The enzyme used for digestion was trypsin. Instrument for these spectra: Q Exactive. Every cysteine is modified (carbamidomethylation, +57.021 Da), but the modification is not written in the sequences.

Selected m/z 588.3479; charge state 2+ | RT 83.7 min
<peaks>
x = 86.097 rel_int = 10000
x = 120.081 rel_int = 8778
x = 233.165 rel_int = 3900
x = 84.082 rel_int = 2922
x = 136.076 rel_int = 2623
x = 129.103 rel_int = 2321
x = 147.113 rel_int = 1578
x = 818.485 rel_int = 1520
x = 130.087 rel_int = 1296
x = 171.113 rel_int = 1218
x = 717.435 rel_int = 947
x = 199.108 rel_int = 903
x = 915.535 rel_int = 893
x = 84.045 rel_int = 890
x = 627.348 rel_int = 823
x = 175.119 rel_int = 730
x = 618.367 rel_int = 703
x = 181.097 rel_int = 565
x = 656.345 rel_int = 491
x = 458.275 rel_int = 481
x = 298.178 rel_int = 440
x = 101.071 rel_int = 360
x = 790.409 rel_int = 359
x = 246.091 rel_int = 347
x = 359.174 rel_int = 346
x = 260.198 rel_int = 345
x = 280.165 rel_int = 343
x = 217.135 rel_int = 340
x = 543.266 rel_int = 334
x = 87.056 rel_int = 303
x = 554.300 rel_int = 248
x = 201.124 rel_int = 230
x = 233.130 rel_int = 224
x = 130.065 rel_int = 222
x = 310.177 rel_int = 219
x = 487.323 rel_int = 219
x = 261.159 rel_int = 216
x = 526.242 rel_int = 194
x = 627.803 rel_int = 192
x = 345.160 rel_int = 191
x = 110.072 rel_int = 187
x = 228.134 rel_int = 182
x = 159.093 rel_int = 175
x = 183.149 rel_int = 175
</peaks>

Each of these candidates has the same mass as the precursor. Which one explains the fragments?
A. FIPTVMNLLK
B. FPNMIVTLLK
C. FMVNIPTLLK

The answer is FIPTVMNLLK, option A.

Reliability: 99%
Marked peaks:
84.082 imm. K-NH3
86.097 imm. L/I
87.056 imm. N
120.081 imm. F
129.103 y1-H2O
130.087 y1-NH3
147.113 y1
171.113 int PT-CO
181.097 int PT-H2O
199.108 int PT
201.124 int TV
228.134 int NL
233.165 a2
246.091 int MN
260.198 y2
261.159 b2
280.165 int PTV-H2O
298.178 int PTV
345.160 int VMN
359.174 int MNL
458.275 y8++
487.323 y4
618.367 y5
656.345 int PTVMNL
717.435 y6
818.485 y7
915.535 y8